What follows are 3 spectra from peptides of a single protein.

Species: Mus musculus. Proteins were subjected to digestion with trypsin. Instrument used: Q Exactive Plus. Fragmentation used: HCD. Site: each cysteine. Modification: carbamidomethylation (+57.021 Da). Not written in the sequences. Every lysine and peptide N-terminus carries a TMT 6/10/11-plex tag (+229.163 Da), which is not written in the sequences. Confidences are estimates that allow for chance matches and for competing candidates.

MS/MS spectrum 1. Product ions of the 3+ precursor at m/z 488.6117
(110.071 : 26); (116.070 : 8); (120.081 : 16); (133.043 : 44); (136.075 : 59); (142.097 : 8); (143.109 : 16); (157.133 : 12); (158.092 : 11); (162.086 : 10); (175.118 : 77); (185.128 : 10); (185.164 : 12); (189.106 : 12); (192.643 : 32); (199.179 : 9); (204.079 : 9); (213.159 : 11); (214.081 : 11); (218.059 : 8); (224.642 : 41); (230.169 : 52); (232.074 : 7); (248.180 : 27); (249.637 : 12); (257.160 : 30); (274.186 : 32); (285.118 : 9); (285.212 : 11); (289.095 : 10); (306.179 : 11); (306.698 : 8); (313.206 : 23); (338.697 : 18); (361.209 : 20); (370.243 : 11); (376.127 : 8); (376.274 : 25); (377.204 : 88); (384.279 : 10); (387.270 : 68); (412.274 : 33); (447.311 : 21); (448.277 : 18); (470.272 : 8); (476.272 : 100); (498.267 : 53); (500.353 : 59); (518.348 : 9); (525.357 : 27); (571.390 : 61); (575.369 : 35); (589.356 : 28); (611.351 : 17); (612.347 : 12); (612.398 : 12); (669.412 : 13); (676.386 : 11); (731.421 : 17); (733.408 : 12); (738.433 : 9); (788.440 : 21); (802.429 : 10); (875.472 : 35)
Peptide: M(+15.99)VLSGCAIIVR
Estimated confidence: 99%
Ions assigned: immonium C(cam) at 133.043, internal AI-28 at 157.133, y1-17 at 158.092, y1 at 175.118, internal AI at 185.128, internal VL-28 at 185.164, internal CA-28 at 204.079, internal VL at 213.159, internal GC at 218.059, intact tag at 230.169, internal CA at 232.074, y2-17 at 257.160, y2 at 274.186, internal GCA at 289.095, y3-17 at 370.243, internal SGCA at 376.127, b1 at 377.204, y3 at 387.270, b2-64 at 412.274, a2 at 448.277, b2 at 476.272, y4 at 500.353, b3-64 at 525.357, y5 at 571.390, b3 at 589.356, b5-64 at 669.412, b4 at 676.386, y6 at 731.421, b5 at 733.408, y7 at 788.440, y8 at 875.472

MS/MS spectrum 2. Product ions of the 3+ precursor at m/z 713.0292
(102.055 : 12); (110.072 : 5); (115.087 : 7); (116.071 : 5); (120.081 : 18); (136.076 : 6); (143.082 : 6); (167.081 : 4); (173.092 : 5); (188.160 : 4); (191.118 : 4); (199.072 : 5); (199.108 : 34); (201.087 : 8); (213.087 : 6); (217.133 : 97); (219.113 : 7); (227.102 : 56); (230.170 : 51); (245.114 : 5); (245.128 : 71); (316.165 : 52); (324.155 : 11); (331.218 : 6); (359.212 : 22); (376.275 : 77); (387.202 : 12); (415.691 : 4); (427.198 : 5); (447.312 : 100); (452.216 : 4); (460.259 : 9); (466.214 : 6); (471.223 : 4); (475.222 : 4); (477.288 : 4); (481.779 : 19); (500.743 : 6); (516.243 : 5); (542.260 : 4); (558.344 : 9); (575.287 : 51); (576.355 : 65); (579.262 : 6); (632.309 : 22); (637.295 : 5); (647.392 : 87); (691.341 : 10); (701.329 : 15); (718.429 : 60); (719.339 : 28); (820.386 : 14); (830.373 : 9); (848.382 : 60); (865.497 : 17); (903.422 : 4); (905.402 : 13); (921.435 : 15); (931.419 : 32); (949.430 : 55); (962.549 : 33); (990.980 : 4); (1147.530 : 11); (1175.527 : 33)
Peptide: ETDGSETPEPFAAEAK
Estimated confidence: 99%
Ions assigned: immonium E at 102.055, internal AA-28 at 115.087, immonium F at 120.081, internal AA at 143.082, internal AE-28 at 173.092, internal FA-28 at 191.118, internal TP at 199.108, internal AE at 201.087, internal PF-28 at 217.133, internal FA at 219.113, internal PE at 227.102, intact tag at 230.170, internal PF at 245.128, internal PFA at 316.165, internal PEP at 324.155, a1 at 331.218, b1 at 359.212, y1 at 376.275, internal PFAA at 387.202, y2 at 447.312, b2 at 460.259, internal PEPF at 471.223, y7(2+) at 481.779, internal PFAAE at 516.243, internal PEPFA at 542.260, y3-18 at 558.344, b3 at 575.287, y3 at 576.355, b4 at 632.309, y4 at 647.392, a5 at 691.341, b5-18 at 701.329, y5 at 718.429, b5 at 719.339, a6 at 820.386, b6-18 at 830.373, b6 at 848.382, y6 at 865.497, a7 at 921.435, b7-18 at 931.419, b7 at 949.430, y7 at 962.549, a9 at 1147.530, b9 at 1175.527

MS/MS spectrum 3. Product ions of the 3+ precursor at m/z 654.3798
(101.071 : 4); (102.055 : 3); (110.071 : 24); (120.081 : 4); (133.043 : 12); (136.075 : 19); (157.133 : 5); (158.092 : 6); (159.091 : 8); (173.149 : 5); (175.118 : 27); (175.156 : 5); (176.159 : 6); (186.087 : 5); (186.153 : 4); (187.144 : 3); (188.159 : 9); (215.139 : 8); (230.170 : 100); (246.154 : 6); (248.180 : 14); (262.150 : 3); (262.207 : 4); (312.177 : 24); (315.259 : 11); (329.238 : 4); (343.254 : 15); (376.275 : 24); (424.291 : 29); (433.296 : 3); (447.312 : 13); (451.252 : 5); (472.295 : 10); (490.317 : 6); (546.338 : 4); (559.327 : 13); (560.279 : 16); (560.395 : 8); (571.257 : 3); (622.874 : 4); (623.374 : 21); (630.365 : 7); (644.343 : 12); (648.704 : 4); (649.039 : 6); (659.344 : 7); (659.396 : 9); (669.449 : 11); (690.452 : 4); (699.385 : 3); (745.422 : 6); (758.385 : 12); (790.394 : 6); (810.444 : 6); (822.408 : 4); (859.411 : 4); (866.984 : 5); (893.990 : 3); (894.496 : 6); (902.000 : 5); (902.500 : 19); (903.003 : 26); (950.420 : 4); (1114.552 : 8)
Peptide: LEGDNIQDKNK
Estimated confidence: 99%
Ions assigned: immonium Q at 101.071, immonium E at 102.055, intact tag at 230.170, a1 at 315.259, b1 at 343.254, y1 at 376.275, y3(2+) at 424.291, b2 at 472.295, y2 at 490.317, b4 at 644.343, p-17(3+) at 648.704, p-17(3+) M+1 at 649.039, y7(2+) at 659.396, y9(2+) at 745.422, b5 at 758.385, b8 at 1114.552

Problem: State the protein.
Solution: Staphylococcal nuclease domain-containing protein 1 (Snd1, Q78PY7).

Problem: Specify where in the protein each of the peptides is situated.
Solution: MVLSGCAIIVR (26-36), ETDGSETPEPFAAEAK (234-249), LEGDNIQDKNK (378-388).

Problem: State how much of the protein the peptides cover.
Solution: 38 of 910 amino acid residues (4%).